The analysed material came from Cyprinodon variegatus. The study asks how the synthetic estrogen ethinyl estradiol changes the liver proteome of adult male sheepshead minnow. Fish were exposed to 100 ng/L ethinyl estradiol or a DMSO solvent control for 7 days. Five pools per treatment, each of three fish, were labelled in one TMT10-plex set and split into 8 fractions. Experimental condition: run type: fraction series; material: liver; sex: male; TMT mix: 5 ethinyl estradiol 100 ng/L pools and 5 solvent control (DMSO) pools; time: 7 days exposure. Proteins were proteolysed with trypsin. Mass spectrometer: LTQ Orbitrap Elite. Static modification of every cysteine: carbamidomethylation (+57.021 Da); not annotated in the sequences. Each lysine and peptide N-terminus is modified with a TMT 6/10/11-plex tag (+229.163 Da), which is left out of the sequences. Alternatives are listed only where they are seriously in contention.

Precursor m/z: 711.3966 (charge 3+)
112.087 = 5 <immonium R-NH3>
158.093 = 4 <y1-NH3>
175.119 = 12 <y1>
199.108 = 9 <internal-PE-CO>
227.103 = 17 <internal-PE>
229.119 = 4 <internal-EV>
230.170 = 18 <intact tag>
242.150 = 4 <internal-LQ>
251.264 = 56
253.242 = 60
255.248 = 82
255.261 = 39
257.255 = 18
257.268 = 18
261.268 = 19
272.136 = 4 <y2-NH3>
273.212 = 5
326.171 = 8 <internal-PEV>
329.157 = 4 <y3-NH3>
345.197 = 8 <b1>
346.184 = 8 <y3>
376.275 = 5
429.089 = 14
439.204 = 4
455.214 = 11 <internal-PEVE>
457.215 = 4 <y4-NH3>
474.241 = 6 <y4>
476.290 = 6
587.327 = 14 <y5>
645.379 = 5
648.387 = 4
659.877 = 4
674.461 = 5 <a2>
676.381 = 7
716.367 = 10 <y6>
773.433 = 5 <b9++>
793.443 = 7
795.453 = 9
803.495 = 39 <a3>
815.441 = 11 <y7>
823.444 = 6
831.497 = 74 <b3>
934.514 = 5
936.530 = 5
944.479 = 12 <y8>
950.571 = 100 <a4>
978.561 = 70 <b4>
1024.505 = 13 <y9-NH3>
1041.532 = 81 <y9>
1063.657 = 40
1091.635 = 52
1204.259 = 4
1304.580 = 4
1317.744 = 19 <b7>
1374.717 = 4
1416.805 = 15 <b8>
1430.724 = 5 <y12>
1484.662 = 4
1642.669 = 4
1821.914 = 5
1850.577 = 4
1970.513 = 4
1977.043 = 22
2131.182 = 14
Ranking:
* DKEFIPEVELQGNR (prob. 0.99)
Elemental formula: C89[13C]8H156N22[15N]2O29 | Calculated mass: 2131.1679 Da | Mass error: +0.0 ppm | Intensity explained: 53% | Bond coverage: 12 of 13 | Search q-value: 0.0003 | Protein: Prothrombin (A0A3Q2CDX6) | Organism: Cyprinodon variegatus | Order taken from the database: G12-N13